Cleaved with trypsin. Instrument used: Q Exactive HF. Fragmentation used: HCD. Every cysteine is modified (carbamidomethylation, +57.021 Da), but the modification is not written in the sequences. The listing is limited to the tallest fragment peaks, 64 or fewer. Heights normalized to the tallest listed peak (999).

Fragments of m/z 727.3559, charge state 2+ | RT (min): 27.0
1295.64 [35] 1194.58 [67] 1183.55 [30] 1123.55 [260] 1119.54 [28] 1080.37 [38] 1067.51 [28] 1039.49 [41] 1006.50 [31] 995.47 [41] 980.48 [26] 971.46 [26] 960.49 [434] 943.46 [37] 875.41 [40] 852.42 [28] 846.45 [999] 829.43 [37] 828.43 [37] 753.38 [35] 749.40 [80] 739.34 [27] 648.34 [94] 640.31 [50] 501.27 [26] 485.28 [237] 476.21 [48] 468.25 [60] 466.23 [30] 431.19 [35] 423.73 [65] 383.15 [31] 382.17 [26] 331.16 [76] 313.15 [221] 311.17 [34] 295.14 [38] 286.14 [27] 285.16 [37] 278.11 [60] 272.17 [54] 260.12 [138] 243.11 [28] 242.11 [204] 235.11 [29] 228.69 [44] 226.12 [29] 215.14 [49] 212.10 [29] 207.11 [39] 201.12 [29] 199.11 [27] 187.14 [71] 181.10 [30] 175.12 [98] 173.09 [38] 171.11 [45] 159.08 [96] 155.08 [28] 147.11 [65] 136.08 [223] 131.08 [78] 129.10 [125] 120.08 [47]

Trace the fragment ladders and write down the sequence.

Neutral precursor mass: 1452.697 Da, from m/z 727.3559 at charge 2+.

y ladder, starting at 19.018 for water plus a proton, read from the C-terminus:
y1 175.12: +156.10 = R
y 485.28: +310.16 = a gap (residues unknown)
y 648.34: +163.06 = Y
y 749.40: +101.06 = T
y 846.45: +97.05 = P
y 960.49: +114.04 = N
y 1123.55: +163.06 = Y
y 1194.58: +71.03 = A
y 1295.64: +101.06 = T
Remaining mass between the last y ion and MH+: 158.06 = a gap (could be A + S, or G + T, in either order)

b series from the N-terminal end, starting value H+ (1.007):
b2 159.08: +158.07 = a gap (could be A + S, or G + T, in either order)
b3 260.12: +101.04 = T
b4 331.16: +71.04 = A

Putting the steps together: [gap 158.07]TAYNPTY[gap 310.16]R. This is not a full sequence.

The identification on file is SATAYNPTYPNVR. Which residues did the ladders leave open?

The gap of 158.07 is SA, calculated 158.069.
The gap of 310.16 is PNV, calculated 310.164.
The peptide's calculated mass is 1452.700 Da.

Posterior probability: 99%
Explained peaks: {"131.08": "a2", "136.08": "Y immonium", "155.08": "internal AT-H2O", "159.08": "b2", "171.11": "internal PT-CO", "173.09": "internal AT", "175.12": "y1", "181.10": "internal PT-H2O", "199.11": "internal PT", "207.11": "internal AY-CO", "212.10": "internal NP", "235.11": "internal AY", "242.11": "b3-H2O", "260.12": "b3", "278.11": "internal YN", "311.17": "internal PNV", "313.15": "b4-H2O", "331.16": "b4", "423.73": "y7 2+", "468.25": "y4-NH3", "476.21": "b5-H2O", "485.28": "y4", "648.34": "y5", "749.40": "y6", "828.43": "y7-H2O", "846.45": "y7", "943.46": "y8-NH3", "960.49": "y8", "1123.55": "y9", "1194.58": "y10", "1295.64": "y11"}